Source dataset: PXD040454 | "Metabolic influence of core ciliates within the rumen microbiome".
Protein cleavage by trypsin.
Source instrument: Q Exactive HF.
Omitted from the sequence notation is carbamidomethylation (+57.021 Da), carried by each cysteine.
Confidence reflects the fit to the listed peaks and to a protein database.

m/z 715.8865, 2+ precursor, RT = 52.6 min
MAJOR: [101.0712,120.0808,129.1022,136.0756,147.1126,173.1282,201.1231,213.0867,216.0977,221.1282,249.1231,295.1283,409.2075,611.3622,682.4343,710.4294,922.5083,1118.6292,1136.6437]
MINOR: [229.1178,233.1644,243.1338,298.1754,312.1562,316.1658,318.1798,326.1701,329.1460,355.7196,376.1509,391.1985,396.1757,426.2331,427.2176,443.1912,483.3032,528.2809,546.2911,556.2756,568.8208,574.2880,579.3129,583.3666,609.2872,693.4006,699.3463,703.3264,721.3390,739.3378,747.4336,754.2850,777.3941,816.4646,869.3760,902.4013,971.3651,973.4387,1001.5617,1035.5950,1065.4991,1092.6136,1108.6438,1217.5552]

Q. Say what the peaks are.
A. 101.0712 Q immonium | 120.0808 F immonium | 201.1231 int(DI-CO) | 213.0867 int(PD) | 221.1282 int(TF-CO) | 229.1178 int(DI) | 249.1231 int(TF) | 295.1283 y2 | 312.1562 int(VPD) | 326.1701 int(PDI) | 355.7196 b6(2+) | 396.1757 y3 | 427.2176 int(PDIT) | 483.3032 b4 | 568.8208 b10(2+) | 574.2880 int(PDITF) | 583.3666 a5 | 611.3622 b5 | 682.4343 a6 | 693.4006 b6-NH3 | 703.3264 y6-H2O | 710.4294 b6 | 721.3390 y6 | 922.5083 b8 | 1035.5950 b9 | 1108.6438 a10 | 1118.6292 b10-H2O | 1136.6437 b10

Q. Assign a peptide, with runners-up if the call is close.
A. IRNVQVPDITFE (confidence 0.99)

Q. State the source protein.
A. Lipid-binding serum glycoprotein N-terminal domain-containing protein (LOC102170799, A0A452FIU2), residues 97 to 108 (other genes whose proteins hold it: 3).

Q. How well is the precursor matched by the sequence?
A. Theoretical m/z 715.8855; mass error +1.3 ppm.